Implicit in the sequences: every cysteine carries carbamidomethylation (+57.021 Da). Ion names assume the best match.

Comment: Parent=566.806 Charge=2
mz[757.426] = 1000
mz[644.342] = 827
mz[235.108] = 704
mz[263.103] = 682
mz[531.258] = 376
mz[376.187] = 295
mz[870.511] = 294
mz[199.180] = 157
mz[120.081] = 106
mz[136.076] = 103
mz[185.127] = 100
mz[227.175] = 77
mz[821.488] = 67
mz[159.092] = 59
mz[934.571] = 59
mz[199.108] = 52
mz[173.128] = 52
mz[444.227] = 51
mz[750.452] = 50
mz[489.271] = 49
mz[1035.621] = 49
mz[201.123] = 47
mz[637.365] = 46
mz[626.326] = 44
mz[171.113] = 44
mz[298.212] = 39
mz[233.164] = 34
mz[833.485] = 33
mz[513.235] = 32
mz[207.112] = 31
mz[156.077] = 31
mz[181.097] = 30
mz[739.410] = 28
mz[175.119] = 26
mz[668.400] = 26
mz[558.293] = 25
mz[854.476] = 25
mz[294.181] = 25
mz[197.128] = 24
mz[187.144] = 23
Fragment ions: 185.127 y1, 444.227 y3, 531.258 y4, 644.342 y5, 757.426 y6, 870.511 y7, 263.103 b2, 376.187 b3, 489.271 b4, 626.326 y5-H2O, 739.410 y6-H2O, 235.108 a2, 558.293 precursor-NH3++, 173.128 internal-LS-CO, 199.180 internal-II-CO, 201.123 internal-LS, 227.175 internal-II, 120.081 Imm-F
Peptide candidates:
#1 DFIILSCVR(+10) [secure]
Modified residues: a heavy SILAC label on R9
Theoretical neutral mass: 1131.5986 Da
Share of listed intensity explained: 84%
Bonds covered: 6 of 8
Source protein: Regulator of nonsense transcripts 1 (UPF1, Q92900)
Species: Homo sapiens
Neutral mass: 1131.597 Da

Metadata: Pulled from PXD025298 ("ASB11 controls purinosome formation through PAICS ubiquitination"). In terms of species, the sample is from Homo sapiens. Recorded for this sample: material: kidney cells; treatment: proteasome inhibitor MG132; dose: 1 mM; time: 16 hours; medium: SILAC DMEM with 10% dialyzed fetal bovine serum; extract: K-ε-GG ubiquitin remnant peptide enrichment; method: SILAC (heavy Arg10/Lys6 vs light), Orbitrap Elite; silac mix: ASB11 overexpression (heavy) vs empty vector (light). Protease used: trypsin. Tandem mass spectra were obtained by HCD.